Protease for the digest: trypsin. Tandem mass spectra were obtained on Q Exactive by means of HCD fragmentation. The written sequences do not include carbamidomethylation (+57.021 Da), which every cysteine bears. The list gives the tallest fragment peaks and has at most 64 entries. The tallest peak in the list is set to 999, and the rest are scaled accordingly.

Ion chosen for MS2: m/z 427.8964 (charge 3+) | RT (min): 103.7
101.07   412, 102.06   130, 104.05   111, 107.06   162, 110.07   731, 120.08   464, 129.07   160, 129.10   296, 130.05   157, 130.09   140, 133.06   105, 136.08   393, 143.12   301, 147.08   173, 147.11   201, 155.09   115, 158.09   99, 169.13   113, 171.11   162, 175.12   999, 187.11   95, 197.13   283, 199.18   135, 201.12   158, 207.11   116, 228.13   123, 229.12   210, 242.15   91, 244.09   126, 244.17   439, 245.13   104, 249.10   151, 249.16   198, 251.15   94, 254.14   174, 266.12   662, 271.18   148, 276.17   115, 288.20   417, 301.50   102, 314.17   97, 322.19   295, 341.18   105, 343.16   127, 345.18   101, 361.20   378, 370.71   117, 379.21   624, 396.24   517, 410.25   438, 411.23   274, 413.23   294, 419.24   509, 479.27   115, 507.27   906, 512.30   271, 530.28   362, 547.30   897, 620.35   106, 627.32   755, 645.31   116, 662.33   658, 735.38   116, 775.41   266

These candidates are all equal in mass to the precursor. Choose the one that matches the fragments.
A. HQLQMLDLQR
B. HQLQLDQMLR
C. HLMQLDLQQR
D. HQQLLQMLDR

Candidate B: HQLQLDQMLR. The matched b and y ions number 6 for A, 12 for B, 2 for C and 7 for D.

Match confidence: 0.99
Peak annotations: 101.07 imm Q, 104.05 imm M, 110.07 imm H, 158.09 y1-NH3, 175.12 y1, 201.12 int. LD-CO, 229.12 int. LD, 242.15 int. QL, 244.09 int. DQ, 245.13 b4-H2O²⁺, 249.10 b2-NH3, 254.14 b4²⁺, 266.12 b2, 271.18 y2-NH3, 288.20 y2, 361.20 b3-H2O, 379.21 b3, 419.24 y3, 479.27 a4, 507.27 b4, 530.28 y4-NH3, 547.30 y4, 620.35 b5, 662.33 y5, 735.38 b6, 775.41 y6